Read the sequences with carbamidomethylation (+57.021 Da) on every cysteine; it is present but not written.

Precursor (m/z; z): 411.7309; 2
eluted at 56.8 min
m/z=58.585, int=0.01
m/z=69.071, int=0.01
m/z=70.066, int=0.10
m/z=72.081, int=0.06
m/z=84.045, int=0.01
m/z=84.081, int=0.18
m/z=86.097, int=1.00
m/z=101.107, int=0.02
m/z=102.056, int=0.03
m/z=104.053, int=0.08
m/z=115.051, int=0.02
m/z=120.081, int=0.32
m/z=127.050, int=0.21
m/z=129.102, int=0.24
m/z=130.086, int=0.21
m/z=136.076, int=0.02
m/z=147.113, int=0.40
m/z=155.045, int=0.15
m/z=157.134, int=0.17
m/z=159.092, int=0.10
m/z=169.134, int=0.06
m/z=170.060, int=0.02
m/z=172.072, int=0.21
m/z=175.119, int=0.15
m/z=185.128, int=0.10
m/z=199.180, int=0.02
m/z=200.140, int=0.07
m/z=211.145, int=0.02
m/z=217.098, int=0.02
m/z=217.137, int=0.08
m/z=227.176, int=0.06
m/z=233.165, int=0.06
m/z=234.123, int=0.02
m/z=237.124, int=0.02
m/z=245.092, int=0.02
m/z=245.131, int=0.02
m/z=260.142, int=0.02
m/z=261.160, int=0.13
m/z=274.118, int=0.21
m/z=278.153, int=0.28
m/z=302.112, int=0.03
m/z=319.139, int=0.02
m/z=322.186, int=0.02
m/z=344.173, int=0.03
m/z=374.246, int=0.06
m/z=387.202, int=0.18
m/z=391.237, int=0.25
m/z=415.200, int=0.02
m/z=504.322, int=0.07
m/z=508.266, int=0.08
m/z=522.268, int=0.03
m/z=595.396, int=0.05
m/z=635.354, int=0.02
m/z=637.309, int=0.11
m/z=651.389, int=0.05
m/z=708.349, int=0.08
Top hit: GNFLLMK
Estimated probability: 0.99
Precursor error: +0.4 ppm | Share of listed intensity explained: 66% | Protein: AB hydrolase-1 domain-containing protein (DPMN_023489, A0A9D4RBU0) | Taxon: Dreissena polymorpha
Marked peaks: 147.113 y1; 278.153 y2; 391.237 y3; 504.322 y4; 651.389 y5; 172.072 b2; 319.139 b3; 129.102 y1-H2O; 130.086 y1-NH3; 260.142 y2-H2O; 155.045 b2-NH3; 302.112 b3-NH3; 415.200 b4-NH3; 199.180 internal LL-CO; 217.137 internal LM-CO; 227.176 internal LL; 233.165 internal FL-CO; 245.131 internal LM; 261.160 internal FL; 374.246 internal FLL; 84.081 immonium K-NH3; 86.097 immonium L/I; 101.107 immonium K; 104.053 immonium M; 120.081 immonium F

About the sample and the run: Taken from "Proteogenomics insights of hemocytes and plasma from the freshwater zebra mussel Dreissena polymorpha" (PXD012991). Sample from Dreissena polymorpha. Protease used: trypsin. Instrument for these spectra: Q Exactive.